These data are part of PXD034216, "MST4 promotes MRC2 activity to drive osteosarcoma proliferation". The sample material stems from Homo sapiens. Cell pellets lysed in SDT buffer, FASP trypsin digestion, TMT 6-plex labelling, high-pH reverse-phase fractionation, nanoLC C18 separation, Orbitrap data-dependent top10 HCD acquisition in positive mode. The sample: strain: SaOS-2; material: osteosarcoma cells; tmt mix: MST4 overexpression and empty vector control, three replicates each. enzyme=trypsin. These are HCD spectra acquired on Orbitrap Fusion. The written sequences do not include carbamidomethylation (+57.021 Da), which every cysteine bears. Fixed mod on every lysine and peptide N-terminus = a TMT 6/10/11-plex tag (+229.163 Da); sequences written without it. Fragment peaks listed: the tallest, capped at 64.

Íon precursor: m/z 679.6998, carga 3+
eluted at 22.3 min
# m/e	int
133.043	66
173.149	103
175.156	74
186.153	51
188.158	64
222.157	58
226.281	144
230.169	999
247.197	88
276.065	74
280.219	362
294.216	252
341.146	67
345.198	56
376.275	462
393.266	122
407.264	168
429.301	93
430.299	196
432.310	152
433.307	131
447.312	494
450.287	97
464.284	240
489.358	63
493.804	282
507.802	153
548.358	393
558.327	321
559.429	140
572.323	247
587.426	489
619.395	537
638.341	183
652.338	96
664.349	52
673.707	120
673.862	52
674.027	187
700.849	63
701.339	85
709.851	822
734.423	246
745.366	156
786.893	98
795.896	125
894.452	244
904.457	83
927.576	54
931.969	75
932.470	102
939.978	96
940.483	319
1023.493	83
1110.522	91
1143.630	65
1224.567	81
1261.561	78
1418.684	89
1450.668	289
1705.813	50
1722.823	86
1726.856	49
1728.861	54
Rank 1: KPENSECDATAK
Est. probability: 0.99
Competing matches: n/a
Modified residues: only the fixed ones; Theoretical neutral mass: 2036.0817 Da; Error: -2.0 ppm; Share of listed intensity explained: 67%; Bonds covered: 10 of 11; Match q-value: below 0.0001
Assigned peaks: y1 376.275; y2 447.312; y3 548.358; y4 619.395; y5 734.423; y6 894.452; y7 1023.493; y8 1110.522; y9 1224.567; y11 1450.668; b1 587.426; b1++ 294.216; b3++ 407.264; b4++ 464.284; b5++ 507.802; b6 1143.630; b6++ 572.323; b7++ 652.338; b8 1418.684; b8++ 709.851; b9++ 745.366; b10++ 795.896; y2-H2O 429.301; b8-H2O++ 700.849; b8-NH3++ 701.339; b10-H2O++ 786.893; a1 559.429; parent-NH3+++ 674.027; internal-CD 276.065; internal-PEN 341.146; imm(C(cam)) 133.043; intact tag 230.169